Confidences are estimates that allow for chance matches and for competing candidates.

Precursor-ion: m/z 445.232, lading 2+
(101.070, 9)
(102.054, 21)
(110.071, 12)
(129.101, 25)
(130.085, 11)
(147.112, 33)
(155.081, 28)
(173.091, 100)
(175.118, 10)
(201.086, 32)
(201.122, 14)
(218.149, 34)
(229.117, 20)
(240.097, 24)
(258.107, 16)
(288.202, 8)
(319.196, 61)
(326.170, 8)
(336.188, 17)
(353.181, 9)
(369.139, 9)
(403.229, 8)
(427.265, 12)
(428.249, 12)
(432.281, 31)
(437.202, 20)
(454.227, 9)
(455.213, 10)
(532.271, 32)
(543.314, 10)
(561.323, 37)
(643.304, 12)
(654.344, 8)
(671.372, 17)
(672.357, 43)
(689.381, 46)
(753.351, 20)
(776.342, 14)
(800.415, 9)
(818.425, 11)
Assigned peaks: 147.112 = y1, 218.149 = y2, 319.196 = y3, 432.281 = y4, 561.323 = y5, 689.381 = y6, 818.425 = y7, 201.086 = b2, 129.101 = y1-H2O, 130.085 = y1-NH3, 201.122 = y2-NH3, 543.314 = y5-H2O, 671.372 = y6-H2O, 672.357 = y6-NH3, 336.188 = y6-H2O^2+, 800.415 = y7-H2O, 173.091 = a2, 240.097 = int(EQ-H2O), 258.107 = int(EQ), 101.070 = immonium Q, 102.054 = immonium E
Peptide call: AEQELTAK
ID confidence: confident, 99%
Modified residues: none

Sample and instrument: Digestion: trypsin. The mass spectrometer used was Orbitrap Fusion Lumos, with HCD as the fragmentation method.